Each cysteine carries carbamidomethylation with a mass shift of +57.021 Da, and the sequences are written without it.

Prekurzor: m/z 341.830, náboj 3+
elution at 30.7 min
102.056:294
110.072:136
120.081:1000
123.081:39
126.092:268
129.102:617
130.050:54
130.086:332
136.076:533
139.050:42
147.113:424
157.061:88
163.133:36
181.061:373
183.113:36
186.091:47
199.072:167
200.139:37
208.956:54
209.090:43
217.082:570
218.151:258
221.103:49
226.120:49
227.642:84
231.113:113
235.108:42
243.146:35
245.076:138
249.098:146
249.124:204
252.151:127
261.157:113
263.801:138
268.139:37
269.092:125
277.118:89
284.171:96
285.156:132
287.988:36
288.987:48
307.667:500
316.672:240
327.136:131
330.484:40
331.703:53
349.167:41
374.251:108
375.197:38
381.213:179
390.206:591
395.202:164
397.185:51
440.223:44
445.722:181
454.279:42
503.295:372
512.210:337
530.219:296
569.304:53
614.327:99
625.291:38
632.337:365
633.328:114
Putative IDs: {"DEFEERAK": "99%"}
Modifications: none; Backbone bonds with an ion: 6 of 7; Protein: Eukaryotic translation initiation factor 5B (EIF5B, O60841); Organism: Homo sapiens; Precursor neutral mass: 1022.468 Da; Order taken from the database: D1-E2
Marked peaks: y1 = 147.113; y2 = 218.151; y3 = 374.251; y4 = 503.295; y4^2+ = 252.151; y5 = 632.337; y5^2+ = 316.672; y6^2+ = 390.206; b2 = 245.076; y1-H2O = 129.102; y1-NH3 = 130.086; y2-H2O = 200.139; y4-H2O^2+ = 243.146; y5-H2O = 614.327; y5-H2O^2+ = 307.667; y7-H2O^2+ = 445.722; a2 = 217.082; EF-CO internal = 249.124; EF internal = 277.118; imm(E) = 102.056; imm(F) = 120.081

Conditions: Source species: Homo sapiens. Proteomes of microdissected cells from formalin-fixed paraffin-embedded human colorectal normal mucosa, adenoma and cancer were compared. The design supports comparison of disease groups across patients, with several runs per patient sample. Sample details: material: colorectal tissue, microdissected cells (FFPE); clinical group: adenoma. The proteins had been digested by trypsin. The peptide ions were fragmented by HCD.